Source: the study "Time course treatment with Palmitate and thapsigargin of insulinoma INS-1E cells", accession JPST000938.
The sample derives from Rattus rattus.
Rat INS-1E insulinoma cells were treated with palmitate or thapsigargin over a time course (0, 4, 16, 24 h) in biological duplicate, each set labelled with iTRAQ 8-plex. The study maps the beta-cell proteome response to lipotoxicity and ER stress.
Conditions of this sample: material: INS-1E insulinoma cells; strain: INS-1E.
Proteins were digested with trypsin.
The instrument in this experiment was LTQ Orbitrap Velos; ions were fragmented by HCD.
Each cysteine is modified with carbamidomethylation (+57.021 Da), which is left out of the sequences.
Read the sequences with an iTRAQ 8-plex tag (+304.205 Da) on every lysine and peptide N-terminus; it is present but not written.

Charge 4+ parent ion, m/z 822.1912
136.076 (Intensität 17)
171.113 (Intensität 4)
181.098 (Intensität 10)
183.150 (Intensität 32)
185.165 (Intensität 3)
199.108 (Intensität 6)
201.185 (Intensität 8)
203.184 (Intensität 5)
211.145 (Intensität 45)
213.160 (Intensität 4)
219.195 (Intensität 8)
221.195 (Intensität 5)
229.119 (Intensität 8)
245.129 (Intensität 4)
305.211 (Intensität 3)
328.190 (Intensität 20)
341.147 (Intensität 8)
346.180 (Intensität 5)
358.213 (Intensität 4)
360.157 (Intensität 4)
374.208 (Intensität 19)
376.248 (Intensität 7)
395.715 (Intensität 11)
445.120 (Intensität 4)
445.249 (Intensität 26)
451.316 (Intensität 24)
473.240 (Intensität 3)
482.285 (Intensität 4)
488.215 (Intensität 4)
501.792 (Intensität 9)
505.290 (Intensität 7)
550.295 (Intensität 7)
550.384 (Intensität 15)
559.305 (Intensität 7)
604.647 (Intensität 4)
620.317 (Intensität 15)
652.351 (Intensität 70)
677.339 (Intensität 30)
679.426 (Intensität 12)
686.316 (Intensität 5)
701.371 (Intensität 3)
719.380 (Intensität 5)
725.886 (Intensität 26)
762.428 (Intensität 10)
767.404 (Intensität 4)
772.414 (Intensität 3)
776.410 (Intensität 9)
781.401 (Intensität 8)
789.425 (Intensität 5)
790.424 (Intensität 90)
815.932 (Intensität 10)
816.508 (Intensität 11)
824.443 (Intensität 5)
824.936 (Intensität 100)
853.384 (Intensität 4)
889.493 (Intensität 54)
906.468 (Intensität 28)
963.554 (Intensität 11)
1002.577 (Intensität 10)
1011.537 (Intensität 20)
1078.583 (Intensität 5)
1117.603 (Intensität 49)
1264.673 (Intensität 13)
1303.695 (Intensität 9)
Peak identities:
y1 +K 451.32
y2 +V 550.38
y3 +E 679.43
y5 +FH 963.55
y5++ 482.29
y6 +D 1078.58
y8 +PQ 1303.70
y8++ 652.35
y9++ +F 725.89
y10++ +T 776.41
y11++ +P 824.94
y11+++ 550.30
y12++ +Y 906.47
y12+++ 604.65
y14++ +PL 1011.54
b1 +A 376.25
b2 +E 505.29
b3 +D 620.32
b4 +G 677.34
b5 +I 790.42
b6 +V 889.49
b7 +L 1002.58
b8 +D 1117.60
b9 +F 1264.67
y10-H2O++ 767.40
y11-H2O++ 815.93
b5-H2O 772.41
a5 762.43
int GI 171.11
int PT-H2O 181.10
int PL-CO 183.15
int IV-CO 185.17
int PT 199.11
int PL 211.15
int IV 213.16
int LD 229.12
int FP 245.13
int VLD 328.19
int PQD 341.15
int PTF 346.18
int FPL 358.21
int DFP 360.16
int PLY 374.21
int LDFP 473.24
int FPQD 488.22
int PTFPQD 686.32
int PLYPTF 719.38
imm(Y) 136.08
cleaved tag 305.21
Putative peptide: AEDGIVLDFPLYPTFPQDFHEVK, 90%
Elemental formula: C141[13C]14H229N33[15N]2O43
Monoisotopic mass: 3284.7219 Da
Precursor neutral mass: 3284.736 Da
Residues the ladder does not order: P10-L11, P16-Q17, F19-H20